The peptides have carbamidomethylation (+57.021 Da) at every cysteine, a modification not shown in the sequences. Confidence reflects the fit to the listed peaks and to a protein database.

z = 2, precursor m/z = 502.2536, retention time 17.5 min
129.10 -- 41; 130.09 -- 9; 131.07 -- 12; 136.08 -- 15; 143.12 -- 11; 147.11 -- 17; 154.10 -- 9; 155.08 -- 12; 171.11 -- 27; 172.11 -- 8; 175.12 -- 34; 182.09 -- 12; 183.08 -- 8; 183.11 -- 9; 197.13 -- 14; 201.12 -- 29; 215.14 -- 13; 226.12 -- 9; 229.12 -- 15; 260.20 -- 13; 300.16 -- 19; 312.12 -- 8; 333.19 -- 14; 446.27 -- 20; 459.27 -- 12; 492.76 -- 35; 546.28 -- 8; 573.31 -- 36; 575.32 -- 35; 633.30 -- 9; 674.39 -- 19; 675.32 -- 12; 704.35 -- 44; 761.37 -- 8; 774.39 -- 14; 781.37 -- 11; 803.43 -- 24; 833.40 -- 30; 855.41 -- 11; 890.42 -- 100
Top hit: LGEMNNAVR
Probability: 0.99
Competing matches: none in contention
Modifications: none; Monoisotopic mass: 1002.4917 Da; Precursor error: +1.0 ppm; Bonds covered: 6 of 8; Protein: Centrosomal protein of 70 kDa (CEP70, Q8NHQ1); Observed mass: 1002.493 Da
Interpreted peaks:
143.12 → a(2)
171.11 → b(2)
175.12 → y(1)
300.16 → b(3)
459.27 → y(4)
573.31 → y(5)
704.35 → y(6)
833.40 → y(7)
890.42 → y(8)

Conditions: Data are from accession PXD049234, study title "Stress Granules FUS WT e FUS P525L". The sample analysed here came from Homo sapiens. enzyme=trypsin. The fragmentation method was HCD, and the measurements were made on Orbitrap Exploris 480.